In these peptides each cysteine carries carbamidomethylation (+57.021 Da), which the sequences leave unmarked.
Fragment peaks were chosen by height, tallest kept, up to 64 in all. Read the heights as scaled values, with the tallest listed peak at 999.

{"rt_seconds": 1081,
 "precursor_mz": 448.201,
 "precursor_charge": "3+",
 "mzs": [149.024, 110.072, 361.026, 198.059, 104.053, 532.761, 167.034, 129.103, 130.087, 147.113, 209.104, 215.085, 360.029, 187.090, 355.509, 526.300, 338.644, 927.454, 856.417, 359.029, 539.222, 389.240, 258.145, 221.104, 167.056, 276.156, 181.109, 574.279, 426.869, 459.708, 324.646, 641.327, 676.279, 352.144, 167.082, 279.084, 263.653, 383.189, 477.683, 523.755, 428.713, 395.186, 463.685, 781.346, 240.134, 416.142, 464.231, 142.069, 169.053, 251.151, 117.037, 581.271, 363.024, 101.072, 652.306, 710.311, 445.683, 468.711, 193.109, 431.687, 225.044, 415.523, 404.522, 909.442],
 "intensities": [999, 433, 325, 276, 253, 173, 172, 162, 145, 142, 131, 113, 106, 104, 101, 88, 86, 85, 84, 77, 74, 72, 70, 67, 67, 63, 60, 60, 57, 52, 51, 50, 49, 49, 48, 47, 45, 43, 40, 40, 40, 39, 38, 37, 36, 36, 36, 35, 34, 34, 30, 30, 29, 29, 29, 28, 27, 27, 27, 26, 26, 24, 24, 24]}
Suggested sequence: MM[Oxidation]HASQDHLEK - 60% or M[Oxidation]MHASQDHLEK - 40%
Same sequence; the site is what is uncertain.
Protein match: Nucleoside diphosphate kinase (LOC115571334, A0A671VSM6)
Peak identities for the leading candidate:
* 147.113 = y1+
* 276.156 = y2+
* 389.240 = y3+
* 526.300 = y4+
* 263.653 = y4++
* 641.327 = y5+
* 856.417 = y7+
* 428.713 = y7++
* 927.454 = y8+
* 464.231 = y8++
* 532.761 = y9++
* 355.509 = y9+++
* 404.522 = y10+++
* 279.084 = b2+
* 416.142 = b3+
* 477.683 = b8++
* 129.103 = y1-H2O+
* 130.087 = y1-NH3+
* 258.145 = y2-H2O+
* 909.442 = y8-H2O+
* 523.755 = y9-H2O++
* 215.085 = b2-CH4SO+
* 352.144 = b3-CH4SO+
* 426.869 = precursor-CH4SO+++
* 101.072 = imm Q
* 104.053 = imm M
* 110.072 = imm H

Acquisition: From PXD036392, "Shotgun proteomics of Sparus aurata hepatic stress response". The origin of the sample is Sparus aurata. Experimental condition: material: liver; trial: overcrowding; time: 54 days. Proteins were subjected to digestion with trypsin. Spectra from Q Exactive.